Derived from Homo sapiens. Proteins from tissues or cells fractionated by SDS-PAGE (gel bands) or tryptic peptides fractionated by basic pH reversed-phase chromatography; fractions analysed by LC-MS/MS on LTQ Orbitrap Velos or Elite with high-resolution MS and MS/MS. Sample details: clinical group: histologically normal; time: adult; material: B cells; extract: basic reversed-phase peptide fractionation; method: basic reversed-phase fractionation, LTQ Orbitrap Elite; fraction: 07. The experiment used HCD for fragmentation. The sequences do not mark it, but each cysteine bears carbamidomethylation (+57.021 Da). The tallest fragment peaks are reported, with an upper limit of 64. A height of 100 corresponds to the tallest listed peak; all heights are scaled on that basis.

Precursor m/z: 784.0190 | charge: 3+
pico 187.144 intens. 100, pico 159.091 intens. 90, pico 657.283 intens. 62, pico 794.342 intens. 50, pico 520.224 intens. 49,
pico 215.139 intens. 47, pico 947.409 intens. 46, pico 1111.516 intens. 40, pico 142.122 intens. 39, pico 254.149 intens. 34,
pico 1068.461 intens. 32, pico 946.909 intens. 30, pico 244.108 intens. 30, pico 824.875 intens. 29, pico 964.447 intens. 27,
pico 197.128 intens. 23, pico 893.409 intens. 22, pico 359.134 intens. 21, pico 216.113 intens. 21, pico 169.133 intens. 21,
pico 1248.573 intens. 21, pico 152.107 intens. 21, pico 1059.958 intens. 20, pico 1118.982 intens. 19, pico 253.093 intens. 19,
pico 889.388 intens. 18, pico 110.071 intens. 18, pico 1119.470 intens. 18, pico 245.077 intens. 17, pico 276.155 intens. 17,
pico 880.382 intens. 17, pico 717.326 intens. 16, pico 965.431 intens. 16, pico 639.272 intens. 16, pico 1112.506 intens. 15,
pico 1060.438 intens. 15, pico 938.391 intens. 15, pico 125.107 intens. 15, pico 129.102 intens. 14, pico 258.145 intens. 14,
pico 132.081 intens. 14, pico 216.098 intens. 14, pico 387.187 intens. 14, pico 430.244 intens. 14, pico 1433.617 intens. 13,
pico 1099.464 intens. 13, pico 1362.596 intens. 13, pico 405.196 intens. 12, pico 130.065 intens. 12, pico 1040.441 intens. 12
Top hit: LTGWDESQANHFAVHHDEEK 99%
Theoretical neutral mass: 2349.0410 Da | Taxon: Homo sapiens | Measured neutral mass: 2349.035 Da | Order not shown by the fragments: G3-W4, S7-Q8, A9-N10, E19-K20
Ion assignments:
276.155 → y2
405.196 → y3
520.224 → y4
657.283 → y5
794.342 → y6
893.409 → y7
964.447 → y8
1111.516 → y9
1248.573 → y10
717.326 → y12++
824.875 → y14++
889.388 → y15++
946.909 → y16++
1068.461 → y18++
1118.982 → y19++
215.139 → b2
129.102 → y1-H2O
258.145 → y2-H2O
387.187 → y3-H2O
639.272 → y5-H2O
938.391 → y16-NH3++
197.128 → b2-H2O
254.149 → b3-H2O
187.144 → a2
216.098 → int. SQ
216.113 → int. GW-CO
244.108 → int. GW
245.077 → int. DE
253.093 → int. HD
359.134 → int. GWD
110.071 → Imm-H
159.091 → Imm-W
947.409 → y16++ isotope